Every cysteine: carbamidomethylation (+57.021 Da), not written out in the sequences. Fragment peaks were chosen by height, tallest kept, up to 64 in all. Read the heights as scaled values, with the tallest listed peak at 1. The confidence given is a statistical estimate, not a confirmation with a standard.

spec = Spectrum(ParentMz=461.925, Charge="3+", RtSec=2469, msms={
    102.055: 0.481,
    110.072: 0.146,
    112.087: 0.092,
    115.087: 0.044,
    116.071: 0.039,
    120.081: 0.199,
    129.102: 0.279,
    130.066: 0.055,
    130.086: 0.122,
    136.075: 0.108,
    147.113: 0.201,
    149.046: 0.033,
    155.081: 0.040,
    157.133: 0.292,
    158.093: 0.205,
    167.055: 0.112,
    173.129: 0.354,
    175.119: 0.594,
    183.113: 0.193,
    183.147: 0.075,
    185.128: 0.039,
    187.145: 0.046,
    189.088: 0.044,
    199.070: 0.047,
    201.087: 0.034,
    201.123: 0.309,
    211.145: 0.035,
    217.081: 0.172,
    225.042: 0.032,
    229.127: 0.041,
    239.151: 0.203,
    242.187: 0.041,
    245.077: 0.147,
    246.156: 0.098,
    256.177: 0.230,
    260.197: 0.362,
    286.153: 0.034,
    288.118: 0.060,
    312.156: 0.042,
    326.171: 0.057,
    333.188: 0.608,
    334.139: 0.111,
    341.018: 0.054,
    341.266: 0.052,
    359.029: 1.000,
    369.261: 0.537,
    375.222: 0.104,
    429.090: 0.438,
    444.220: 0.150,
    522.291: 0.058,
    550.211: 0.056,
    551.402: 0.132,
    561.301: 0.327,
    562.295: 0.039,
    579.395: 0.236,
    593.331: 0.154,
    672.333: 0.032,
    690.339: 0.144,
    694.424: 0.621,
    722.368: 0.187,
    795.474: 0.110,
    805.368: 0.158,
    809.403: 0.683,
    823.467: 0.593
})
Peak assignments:
  175.119 y1+ +R
  246.156 y2+ +A
  333.188 y3+ +S
  561.301 y5+ +VE
  690.339 y6+ +E
  805.368 y7+ +D
  256.177 b2+ +VR
  369.261 b3+ +I
  579.395 b5+ +PL
  694.424 b6+ +D
  823.467 b7+ +E
  158.093 y1-NH3+
  229.127 y2-NH3+
  444.220 y4-H2O+
  672.333 y6-H2O+
  239.151 b2-NH3+
  341.266 a3+
  551.402 a5+
  795.474 a7+
  288.118 ESA internal
  326.171 PLD internal
  102.055 imm. E
  112.087 imm. R-NH3
Peptide matches:
1. VRIPLDEVESAR: confident, 99%
Mods: none; Chemical formula: C59H102N18O20; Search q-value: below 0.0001; Precursor neutral mass: 1382.753 Da

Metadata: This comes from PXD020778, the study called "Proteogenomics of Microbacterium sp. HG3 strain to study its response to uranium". Sample from Microbacterium sp. Conditions of this sample: strain: HG3. Peptides were generated by digestion with trypsin. Run on Q Exactive HF.